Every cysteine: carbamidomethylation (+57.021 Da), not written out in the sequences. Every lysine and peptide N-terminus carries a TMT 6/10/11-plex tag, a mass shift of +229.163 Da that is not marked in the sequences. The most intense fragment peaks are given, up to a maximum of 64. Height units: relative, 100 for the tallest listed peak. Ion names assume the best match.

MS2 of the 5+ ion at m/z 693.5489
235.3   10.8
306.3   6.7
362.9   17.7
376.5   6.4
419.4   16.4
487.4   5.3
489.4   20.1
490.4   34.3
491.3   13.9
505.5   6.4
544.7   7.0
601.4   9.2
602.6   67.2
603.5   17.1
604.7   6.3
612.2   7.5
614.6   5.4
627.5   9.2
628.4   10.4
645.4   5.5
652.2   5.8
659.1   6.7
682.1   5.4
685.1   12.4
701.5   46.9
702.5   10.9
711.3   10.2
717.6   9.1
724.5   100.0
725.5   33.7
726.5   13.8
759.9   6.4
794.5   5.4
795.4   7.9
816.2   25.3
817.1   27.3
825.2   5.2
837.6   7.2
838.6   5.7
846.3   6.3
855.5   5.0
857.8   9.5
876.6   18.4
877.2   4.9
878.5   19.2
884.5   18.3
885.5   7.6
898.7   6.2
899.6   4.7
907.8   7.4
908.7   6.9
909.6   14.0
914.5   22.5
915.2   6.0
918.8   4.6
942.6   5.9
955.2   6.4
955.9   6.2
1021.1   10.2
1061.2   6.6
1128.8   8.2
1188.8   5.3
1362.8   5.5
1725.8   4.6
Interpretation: no reliable match
Neutral mass: 3462.708 Da

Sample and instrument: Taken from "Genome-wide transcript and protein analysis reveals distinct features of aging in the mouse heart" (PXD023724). The biological material was derived from Mus musculus. Experimental condition: strain: Diversity Outbred; material: heart; mixed in run: 10 mice of ages 6, 12 and 18 months, both sexes. Proteins were digested with trypsin. Spectra were acquired by CID fragmentation; the instrument was Orbitrap Fusion. Low-resolution MS/MS; allow 0.5 m/z on fragment masses.